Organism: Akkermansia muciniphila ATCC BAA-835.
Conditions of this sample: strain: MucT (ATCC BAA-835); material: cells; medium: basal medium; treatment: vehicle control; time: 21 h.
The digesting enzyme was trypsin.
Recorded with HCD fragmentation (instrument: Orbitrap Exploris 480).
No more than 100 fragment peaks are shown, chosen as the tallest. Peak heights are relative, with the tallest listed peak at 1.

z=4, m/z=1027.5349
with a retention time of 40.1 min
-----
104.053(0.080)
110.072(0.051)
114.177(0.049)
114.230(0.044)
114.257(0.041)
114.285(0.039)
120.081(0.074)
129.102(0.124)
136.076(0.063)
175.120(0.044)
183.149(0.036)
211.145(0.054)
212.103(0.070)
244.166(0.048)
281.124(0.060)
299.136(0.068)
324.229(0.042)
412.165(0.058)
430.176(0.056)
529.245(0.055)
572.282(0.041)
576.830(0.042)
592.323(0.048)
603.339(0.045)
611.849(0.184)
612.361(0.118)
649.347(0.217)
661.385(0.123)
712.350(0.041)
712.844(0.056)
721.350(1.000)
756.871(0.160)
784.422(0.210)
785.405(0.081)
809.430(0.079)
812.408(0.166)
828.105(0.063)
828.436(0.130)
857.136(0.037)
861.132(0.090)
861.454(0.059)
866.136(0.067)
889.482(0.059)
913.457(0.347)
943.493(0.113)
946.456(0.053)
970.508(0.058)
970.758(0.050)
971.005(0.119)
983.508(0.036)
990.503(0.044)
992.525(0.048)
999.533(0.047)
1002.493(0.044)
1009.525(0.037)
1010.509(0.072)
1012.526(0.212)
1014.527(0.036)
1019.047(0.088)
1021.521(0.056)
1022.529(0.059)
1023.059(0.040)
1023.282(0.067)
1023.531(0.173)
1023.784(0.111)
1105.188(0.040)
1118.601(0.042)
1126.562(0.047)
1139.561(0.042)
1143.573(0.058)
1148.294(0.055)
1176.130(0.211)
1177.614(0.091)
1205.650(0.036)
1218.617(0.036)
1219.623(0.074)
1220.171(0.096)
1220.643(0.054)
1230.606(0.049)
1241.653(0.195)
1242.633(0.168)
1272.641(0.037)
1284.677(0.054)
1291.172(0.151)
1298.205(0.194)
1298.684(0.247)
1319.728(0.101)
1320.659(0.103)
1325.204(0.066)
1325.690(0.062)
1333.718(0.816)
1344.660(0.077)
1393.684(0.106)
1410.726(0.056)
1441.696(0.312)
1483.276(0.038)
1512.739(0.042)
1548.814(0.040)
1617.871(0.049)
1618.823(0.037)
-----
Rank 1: LDGKRPVLASNAVGGESALRLMDMLAPGGSMVTYGAMSRK - 90%
Modifications: none
Monoisotopic mass: 4106.0897 Da
Bonds covered: 17 of 39
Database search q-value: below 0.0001
Source protein: enoyl-[acyl-carrier-protein] reductase (Amuc_1190, B2URD0)
Protein positions: 209-248
Precursor neutral mass: 4106.110 Da
Labelled peaks: 721.350 (y14 2+); 1333.718 (b26 2+); 913.457 (y8); 1441.696 (y14); 649.347 (y6); 1012.526 (y9); 1176.130 (b23 2+); 784.422 (b23 3+); 1241.653 (b24 2+); 1298.205 (b25 2+); 611.849 (b12 2+); 1023.531 (precursor-NH3 4+ 13C); 812.408 (y7); 756.871 (y15 2+); 828.436 (b24 3+ 13C); 129.102 (y1-H2O); 661.385 (b13 2+); 971.005 (y38 4+ 13C2); 1023.784 (precursor-NH3 4+ 13C2); 1393.684 (y27 2+); 104.053 (Imm-M); 1344.660 (y13); 1219.623 (y23-H2O 2+); 212.103 (internal PGG); 299.136 (internal PGGS); 1023.282 (precursor-NH3 4+); 1325.204 (b26-NH3 2+); 828.105 (b24 3+); 136.076 (Imm-Y); 889.482 (b26 3+); 1143.573 (y10); 970.508 (y38 4+); 712.844 (y14-NH3 2+); 430.176 (internal PGGSM); 1410.726 (b28 2+); 529.245 (internal PGGSMV); 970.758 (y38 4+ 13C); 1230.606 (y11); 592.323 (y5); 603.339 (b12-NH3 2+); 1118.601 (b22 2+); 1512.739 (y15); 572.282 (y10 2+); 712.350 (y14-H2O 2+); 1205.650 (b12-NH3)